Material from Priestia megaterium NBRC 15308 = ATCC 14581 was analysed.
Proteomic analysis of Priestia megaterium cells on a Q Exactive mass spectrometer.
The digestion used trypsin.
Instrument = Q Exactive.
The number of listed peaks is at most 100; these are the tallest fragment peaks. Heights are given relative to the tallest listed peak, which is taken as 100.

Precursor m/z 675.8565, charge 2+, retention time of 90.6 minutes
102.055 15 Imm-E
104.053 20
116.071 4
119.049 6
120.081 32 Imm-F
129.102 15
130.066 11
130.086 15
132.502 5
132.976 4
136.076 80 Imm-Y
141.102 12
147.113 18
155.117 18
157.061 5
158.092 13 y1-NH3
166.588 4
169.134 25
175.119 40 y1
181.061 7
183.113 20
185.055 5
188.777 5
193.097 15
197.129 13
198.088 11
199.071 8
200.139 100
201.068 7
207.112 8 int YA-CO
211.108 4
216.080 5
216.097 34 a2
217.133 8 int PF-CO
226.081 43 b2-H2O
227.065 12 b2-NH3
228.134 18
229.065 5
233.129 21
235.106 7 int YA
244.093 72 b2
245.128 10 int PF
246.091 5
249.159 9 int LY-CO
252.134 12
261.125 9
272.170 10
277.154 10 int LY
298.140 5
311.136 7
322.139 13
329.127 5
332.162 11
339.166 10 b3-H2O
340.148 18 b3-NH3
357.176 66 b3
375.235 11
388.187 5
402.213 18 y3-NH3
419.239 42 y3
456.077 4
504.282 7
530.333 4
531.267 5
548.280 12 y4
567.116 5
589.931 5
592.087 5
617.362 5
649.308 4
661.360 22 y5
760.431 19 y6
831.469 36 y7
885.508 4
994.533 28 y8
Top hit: NELYAVIEPFR (very strong)
PTMs: none; Elemental formula: C63H95N15O18; Bonds covered: 8 of 10; Protein: Acetolactate synthase small subunit (ilvN, A0A0B6AKJ7); Residues: 100-110